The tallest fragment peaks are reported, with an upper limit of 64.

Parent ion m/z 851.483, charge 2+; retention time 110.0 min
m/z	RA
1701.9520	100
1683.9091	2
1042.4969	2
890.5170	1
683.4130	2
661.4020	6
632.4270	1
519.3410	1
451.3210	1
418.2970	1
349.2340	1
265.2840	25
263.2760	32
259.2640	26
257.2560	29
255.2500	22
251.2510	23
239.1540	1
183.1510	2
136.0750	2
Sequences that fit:
#1 [+304.2071]-ITLEEEMTK[+304.2071]	high
Modified residues: a TMTpro tag on the N-terminus and a TMTpro tag on K9 | Elemental formula: C62[13C]14H130N12[15N]4O24S | Calculated mass: 1700.9516 Da | Explained intensity: 38% | Termini: one end was not made by the enzyme | Residues whose order the peaks leave open: M7-T8
Marked peaks: {"1701.95": "prec", "683.41": "y3", "890.52": "b5", "418.30": "b1", "632.43": "b3", "519.34": "b2", "451.32": "y1"}

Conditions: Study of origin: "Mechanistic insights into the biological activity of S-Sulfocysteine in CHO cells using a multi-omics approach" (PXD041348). The origin of the sample is Cricetulus griseus. The sample: run type: fraction series; strain: CHO-K1 GS; material: cells; extract: tryptic peptides, high pH reversed-phase fraction; fraction: fraction 2. enzyme=trypsin. Tandem mass spectra were obtained on timsTOF Pro.